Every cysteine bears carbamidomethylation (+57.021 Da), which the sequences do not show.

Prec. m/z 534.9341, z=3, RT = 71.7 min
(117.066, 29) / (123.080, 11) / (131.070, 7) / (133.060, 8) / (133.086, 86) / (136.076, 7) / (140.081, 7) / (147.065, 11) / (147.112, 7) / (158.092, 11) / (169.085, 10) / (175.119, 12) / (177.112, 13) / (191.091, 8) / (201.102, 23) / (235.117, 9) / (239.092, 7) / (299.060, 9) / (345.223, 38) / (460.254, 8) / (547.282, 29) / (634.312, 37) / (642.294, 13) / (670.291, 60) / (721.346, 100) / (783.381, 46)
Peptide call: GAHFEGALVSSSDIGR
Confidence in the match: secure
Mods: none
Theoretical neutral mass: 1601.7798 Da
Backbone bonds with an ion: 8 of 15
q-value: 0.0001
Order not shown by the fragments: G1-A7, I14-G15
Fragment annotation:
- 158.092: y1-NH3
- 175.119: y1
- 345.223: y3
- 460.254: y4
- 547.282: y5
- 634.312: y6
- 642.294: a7
- 670.291: b7
- 721.346: y7
- 783.381: b8

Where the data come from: The sample material stems from Chlamydomonas reinhardtii. The sample: material: soluble secretome of mating gametes; extract: SDS-PAGE gel slice, tryptic digest. Proteolytic enzyme: trypsin. Spectra from Orbitrap Fusion.